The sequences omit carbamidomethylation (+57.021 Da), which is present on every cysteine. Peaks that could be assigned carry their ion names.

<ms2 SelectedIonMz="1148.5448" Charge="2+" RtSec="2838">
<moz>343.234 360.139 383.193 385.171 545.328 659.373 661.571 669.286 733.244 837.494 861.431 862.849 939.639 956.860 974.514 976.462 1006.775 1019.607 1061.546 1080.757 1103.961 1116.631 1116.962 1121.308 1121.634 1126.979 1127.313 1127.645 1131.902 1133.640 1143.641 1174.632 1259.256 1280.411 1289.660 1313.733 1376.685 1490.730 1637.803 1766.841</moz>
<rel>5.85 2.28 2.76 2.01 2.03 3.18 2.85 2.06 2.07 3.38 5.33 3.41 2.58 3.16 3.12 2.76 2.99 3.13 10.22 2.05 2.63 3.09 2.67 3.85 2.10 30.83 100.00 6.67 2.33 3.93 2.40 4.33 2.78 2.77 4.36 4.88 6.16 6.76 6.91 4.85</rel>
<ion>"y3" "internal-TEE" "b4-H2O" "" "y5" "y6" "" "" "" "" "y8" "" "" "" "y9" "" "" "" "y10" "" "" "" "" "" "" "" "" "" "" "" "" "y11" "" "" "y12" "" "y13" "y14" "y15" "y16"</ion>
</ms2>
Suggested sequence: EVATEEFNSDISLSDNTTPVK - 0.99
Mods: none | Formula: C97H154N24O40 | Intensity explained: 25% | Cleavages seen: 12 of 20 | Protein's organism: Homo sapiens | Neutral mass: 2295.075 Da | Order taken from the database: E1-E5, S14-D15, P19-K21

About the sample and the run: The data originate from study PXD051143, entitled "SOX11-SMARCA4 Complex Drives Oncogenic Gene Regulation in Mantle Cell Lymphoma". Derived from Homo sapiens. Sample details: strain: JVM2; material: nuclear protein extract; genotype: BioID2-SOX11 fusion; treatment: doxycycline 0.1 ug/mL and biotin 50 uM; time: 24 h; extract: streptavidin pull-down of biotinylated proteins. Proteolysis was carried out with trypsin. Setup: Orbitrap Fusion Lumos, HCD.